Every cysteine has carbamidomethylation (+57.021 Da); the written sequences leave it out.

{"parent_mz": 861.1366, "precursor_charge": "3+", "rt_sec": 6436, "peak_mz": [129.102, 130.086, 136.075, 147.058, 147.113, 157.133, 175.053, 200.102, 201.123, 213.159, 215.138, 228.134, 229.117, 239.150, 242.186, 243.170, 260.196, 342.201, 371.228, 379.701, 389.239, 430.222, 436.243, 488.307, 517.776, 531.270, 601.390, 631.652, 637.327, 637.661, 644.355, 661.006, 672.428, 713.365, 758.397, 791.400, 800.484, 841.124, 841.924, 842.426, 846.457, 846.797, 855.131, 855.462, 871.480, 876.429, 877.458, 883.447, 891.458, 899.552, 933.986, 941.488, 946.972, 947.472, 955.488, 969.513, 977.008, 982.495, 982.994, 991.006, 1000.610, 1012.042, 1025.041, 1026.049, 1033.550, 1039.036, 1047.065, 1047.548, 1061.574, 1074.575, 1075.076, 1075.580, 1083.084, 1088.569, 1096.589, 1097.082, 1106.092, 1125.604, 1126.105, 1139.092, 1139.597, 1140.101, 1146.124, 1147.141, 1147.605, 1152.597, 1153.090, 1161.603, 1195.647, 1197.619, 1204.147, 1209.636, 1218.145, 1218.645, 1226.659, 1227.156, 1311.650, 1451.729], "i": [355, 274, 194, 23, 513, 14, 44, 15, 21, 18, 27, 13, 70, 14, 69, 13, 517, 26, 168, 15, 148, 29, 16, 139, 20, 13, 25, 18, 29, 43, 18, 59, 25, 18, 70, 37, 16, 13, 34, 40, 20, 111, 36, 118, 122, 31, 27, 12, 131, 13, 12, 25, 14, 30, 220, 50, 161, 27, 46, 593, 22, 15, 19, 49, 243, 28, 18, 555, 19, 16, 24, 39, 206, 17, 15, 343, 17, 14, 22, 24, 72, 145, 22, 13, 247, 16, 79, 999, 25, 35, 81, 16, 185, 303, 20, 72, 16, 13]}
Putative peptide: (carb)-MVRTINLYYNNRTVQAIVELK (prob. 0.50); something unlisted (prob. 0.50)
Observed mass: 2580.388 Da
Assigned peaks: {"129.102": "y1-18", "130.086": "y1-17", "136.075": "imm Y", "147.058": "a1", "147.113": "y1", "175.053": "b1", "200.102": "internal-QA", "201.123": "internal-TV", "213.159": "internal-IV", "215.138": "internal-TI", "228.134": "internal-IN", "229.117": "internal-VE", "242.186": "y2-18", "243.170": "y2-17", "260.196": "y2", "342.201": "internal-IVE", "371.228": "y3-18", "379.701": "b6(2+)", "389.239": "y3", "430.222": "b3", "436.243": "b7(2+)", "488.307": "y4", "517.776": "b8(2+)", "531.270": "b4", "601.390": "y5", "644.355": "b5", "672.428": "y6", "758.397": "b6", "791.400": "b12(2+)", "800.484": "y7", "841.924": "b13(2+)", "842.426": "b13(2+) 13C", "855.131": "precursor-18(3+)", "855.462": "precursor-17(3+)", "871.480": "b7", "891.458": "b14(2+)", "899.552": "y8", "946.972": "b15-17(2+)", "947.472": "b15-17(2+) 13C", "955.488": "b15(2+)", "982.495": "b16-17(2+)", "982.994": "b16-17(2+) 13C", "991.006": "b16(2+)", "1000.610": "y9", "1039.036": "b17-17(2+)", "1047.548": "b17(2+)", "1088.569": "b18-17(2+)", "1097.082": "b18(2+)", "1146.124": "y19-17(2+)", "1152.597": "b19-18(2+)", "1153.090": "b19-17(2+)", "1161.603": "b19(2+)", "1209.636": "b20-17(2+)", "1218.145": "b20(2+)", "1218.645": "b20(2+) 13C", "1311.650": "b10"}

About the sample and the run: Digestion was done with trypsin. Instrument: Orbitrap Exploris 480, HCD.